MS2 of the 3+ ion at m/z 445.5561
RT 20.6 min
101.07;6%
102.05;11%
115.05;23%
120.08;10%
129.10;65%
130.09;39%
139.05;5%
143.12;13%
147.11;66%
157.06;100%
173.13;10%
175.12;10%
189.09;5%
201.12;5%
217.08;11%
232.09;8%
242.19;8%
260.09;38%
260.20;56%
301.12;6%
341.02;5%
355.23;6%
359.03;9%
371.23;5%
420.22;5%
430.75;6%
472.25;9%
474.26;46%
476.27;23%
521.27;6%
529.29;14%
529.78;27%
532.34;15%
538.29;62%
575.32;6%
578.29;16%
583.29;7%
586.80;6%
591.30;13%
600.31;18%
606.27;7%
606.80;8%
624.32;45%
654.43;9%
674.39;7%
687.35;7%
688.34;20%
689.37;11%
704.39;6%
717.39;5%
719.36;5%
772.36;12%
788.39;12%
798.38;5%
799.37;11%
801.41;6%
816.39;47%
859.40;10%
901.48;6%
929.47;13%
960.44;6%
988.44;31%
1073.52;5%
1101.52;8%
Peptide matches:
1) SD(cam)QSRLDSELK: 0.75
2) (cam)-SDQSRLDSELK: 0.15
From protein: Keratin, type II cytoskeletal 1 (KRT1, P04264)
Explained peaks under the best match:
m/z 101.07: Imm-Q
m/z 102.05: Imm-E
m/z 129.10: y1-H2O
m/z 130.09: y1-NH3
m/z 147.11: y1
m/z 189.09: int SE-CO
m/z 217.08: int SE
m/z 232.09: a2
m/z 242.19: y2-H2O
m/z 260.09: b2
m/z 260.20: y2
m/z 301.12: int D(cam)Q
m/z 371.23: y3-H2O
m/z 430.75: y7 2+
m/z 474.26: y8 2+
m/z 476.27: y4
m/z 529.29: y9-H2O 2+
m/z 529.78: y9-NH3 2+
m/z 538.29: y9 2+
m/z 591.30: y5
m/z 624.32: y10 2+
m/z 704.39: y6
m/z 859.40: b7

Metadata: The sample material stems from Mus musculus. Experimental condition: material: keratinocytes; genotype: Cre-inducible TurboID-MAP3K1 transgenic. Digestion of the proteins employed trypsin. Instrument used: Orbitrap Eclipse. Fragmentation used: HCD.